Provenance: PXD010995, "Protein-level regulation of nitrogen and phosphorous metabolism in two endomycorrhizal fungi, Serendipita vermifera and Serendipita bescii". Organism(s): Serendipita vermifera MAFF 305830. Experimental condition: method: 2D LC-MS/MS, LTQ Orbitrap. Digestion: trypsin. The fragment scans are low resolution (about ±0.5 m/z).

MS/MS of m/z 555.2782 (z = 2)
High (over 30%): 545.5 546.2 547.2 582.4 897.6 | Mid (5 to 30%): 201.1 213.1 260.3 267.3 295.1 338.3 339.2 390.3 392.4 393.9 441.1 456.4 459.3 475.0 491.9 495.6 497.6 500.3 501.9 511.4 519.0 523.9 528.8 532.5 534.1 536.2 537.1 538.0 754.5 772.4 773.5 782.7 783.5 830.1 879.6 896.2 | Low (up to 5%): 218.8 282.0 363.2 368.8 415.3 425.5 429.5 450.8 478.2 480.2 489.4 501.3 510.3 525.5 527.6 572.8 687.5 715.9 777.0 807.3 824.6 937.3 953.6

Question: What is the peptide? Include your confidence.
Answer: IVDSIEDYR (95%)

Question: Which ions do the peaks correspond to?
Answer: 897.6 = y7; 582.4 = y4; 338.3 = y2; 213.1 = b2; 782.7 = y6; 772.4 = b7; 879.6 = y7-H2O; 754.5 = b7-H2O; 415.3 = b4; 510.3 = b5-H2O